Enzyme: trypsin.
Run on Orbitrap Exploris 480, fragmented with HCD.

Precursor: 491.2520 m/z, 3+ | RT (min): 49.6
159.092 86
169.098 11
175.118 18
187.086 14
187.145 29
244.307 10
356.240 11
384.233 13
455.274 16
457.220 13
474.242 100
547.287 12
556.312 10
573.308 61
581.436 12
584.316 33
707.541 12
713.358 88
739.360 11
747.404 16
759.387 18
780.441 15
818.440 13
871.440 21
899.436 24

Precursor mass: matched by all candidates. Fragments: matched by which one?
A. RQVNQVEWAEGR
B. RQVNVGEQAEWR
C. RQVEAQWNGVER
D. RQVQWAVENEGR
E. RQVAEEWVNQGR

E. Matches among the b and y ions: 2 for A, 2 for B, 3 for C, 2 for D and 9 for E.

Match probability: 99%
Peak annotations: y1 at 175.118, y4 at 474.242, y5 at 573.308, y6 at 759.387, b3 at 384.233, b4 at 455.274, b5 at 584.316, b6 at 713.358, b7 at 899.436, y4-NH3 at 457.220, a3 at 356.240, a7 at 871.440, imm. W at 159.092